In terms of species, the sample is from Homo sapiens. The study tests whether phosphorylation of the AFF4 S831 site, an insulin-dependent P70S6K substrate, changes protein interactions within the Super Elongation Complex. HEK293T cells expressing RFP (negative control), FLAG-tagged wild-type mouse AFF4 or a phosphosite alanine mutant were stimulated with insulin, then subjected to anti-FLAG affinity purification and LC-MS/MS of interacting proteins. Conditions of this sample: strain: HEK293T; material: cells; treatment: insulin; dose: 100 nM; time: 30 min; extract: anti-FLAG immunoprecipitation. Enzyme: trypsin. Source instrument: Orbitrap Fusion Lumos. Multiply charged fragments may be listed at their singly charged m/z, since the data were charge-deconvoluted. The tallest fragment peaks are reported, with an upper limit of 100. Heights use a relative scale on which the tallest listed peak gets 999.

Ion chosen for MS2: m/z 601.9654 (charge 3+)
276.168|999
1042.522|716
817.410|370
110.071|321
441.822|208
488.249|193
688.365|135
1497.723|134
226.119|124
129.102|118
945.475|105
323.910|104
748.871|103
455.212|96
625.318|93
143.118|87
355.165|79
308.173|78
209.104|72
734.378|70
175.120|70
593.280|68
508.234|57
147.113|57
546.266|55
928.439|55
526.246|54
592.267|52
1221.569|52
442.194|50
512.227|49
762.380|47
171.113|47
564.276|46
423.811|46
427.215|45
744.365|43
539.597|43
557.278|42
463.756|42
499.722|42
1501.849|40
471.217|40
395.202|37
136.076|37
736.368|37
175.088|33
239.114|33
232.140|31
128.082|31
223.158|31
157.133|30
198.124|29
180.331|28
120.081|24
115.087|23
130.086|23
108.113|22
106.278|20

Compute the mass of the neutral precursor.
1802.874 Da, which is the difference m/z − 1.00728 multiplied by 3.

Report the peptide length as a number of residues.
Peptide length = 16 residues.

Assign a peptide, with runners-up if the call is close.
VAHTCLHPQESLPDTR
Posterior probability: 99%

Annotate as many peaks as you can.
276.168 (y2) | 1042.522 (y9) | 817.410 (y7) | 110.071 (immonium H) | 488.249 (y4) | 688.365 (y6) | 226.119 (int. PQ) | 945.475 (y8) | 748.871 (y13²⁺) | 455.212 (int. HTCL) | 625.318 (b6) | 143.118 (a2) | 355.165 (int. PQE) | 308.173 (b3) | 209.104 (int. AH) | 734.378 (a7) | 175.120 (y1) | 593.280 (b11-H2O²⁺) | 928.439 (y8-NH3) | 442.194 (int. PQES) | 512.227 (b5) | 762.380 (b7) | 171.113 (b2) | 744.365 (b7-H2O) | 471.217 (y4-NH3) | 239.114 (int. HT) | 198.124 (int. PQ-CO)

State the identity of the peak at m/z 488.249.
Identity of m/z 488.249: y4 - the last 4 residues (PDTR), charge 1+.